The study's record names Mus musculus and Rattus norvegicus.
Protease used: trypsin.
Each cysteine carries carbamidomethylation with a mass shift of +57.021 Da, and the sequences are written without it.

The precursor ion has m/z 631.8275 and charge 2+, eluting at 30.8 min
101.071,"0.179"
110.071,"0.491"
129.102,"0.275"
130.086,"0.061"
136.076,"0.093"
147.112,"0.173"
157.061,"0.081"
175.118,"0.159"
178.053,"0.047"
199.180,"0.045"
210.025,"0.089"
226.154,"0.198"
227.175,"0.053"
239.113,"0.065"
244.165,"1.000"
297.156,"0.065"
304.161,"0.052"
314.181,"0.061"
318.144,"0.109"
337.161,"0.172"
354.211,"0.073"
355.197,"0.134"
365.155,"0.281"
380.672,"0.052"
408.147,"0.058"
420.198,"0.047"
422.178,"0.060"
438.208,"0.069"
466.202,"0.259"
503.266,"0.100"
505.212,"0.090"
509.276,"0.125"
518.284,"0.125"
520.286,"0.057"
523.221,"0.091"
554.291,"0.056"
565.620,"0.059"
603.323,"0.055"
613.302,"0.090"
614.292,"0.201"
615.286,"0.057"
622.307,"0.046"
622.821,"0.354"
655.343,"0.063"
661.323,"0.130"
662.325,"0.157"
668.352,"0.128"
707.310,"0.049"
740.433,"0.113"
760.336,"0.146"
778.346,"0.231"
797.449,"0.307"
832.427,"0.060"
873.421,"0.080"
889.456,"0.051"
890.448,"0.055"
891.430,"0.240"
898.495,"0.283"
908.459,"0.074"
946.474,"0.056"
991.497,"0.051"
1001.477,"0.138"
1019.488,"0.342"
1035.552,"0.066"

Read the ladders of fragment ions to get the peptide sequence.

A neutral mass of 1261.640 Da follows from the precursor at m/z 631.8275 with charge 2+.

y series from the C-terminal end, starting value H2O + H+ (19.018):
y1 147.112: +128.094 = K
y2 244.165: +97.053 = P
y 740.433: +496.268 = an unread stretch
y 797.449: +57.016 = G
y 898.495: +101.046 = T
y 1035.552: +137.057 = H
MH+ - last y ion: 227.10 = an unread stretch

b series (read from the N-terminus; start 1.007, a proton):
b1 157.061: +156.054 = Q with the terminal +27.99
b3 365.155: +208.094 = a mass that would fit A + H
b4 466.202: +101.047 = T
b5 523.221: +57.019 = G
b7 707.310: +184.089 = a mass that would fit P + S
b8 778.346: +71.036 = A
b9 891.430: +113.084 = L/I
b10 1019.488: +128.058 = Q
From: last b ion; to: whole peptide (MH+ - H2O); difference: 225.15 = a mass that would fit K + P

The complement of y 1035.552 lies 71.04 from b 157.061: A

The steps fix (+27.99)-QAHTG[184.089]ALQPK, where a mass stands for residues that they leave open. I and L are not distinguished.

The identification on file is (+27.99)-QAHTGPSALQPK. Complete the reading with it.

- PS: calculated 184.085, observed 184.089
Total: 1261.641 Da calculated, 1261.640 Da from the precursor.

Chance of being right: 0.90
What each peak is:
y1+ 147.112
y2+ 244.165
y7+ 740.433
y8+ 797.449
y9+ 898.495
y10+ 1035.552
y10++ 518.284
b1+ 157.061
b3+ 365.155
b4+ 466.202
b5+ 523.221
b7+ 707.310
b8+ 778.346
b9+ 891.430
b10+ 1019.488
y1-H2O+ 129.102
y1-NH3+ 130.086
y2-H2O+ 226.154
y3-H2O+ 354.211
y3-NH3+ 355.197
y10-H2O++ 509.276
b5-H2O+ 505.212
b8-H2O+ 760.336
b8-H2O++ 380.672
b9-H2O+ 873.421
b10-H2O+ 1001.477
a3+ 337.161
a4+ 438.208
a10+ 991.497
prec-H2O++ 622.821
internal HT 239.113
imm(Q) 101.071
imm(H) 110.071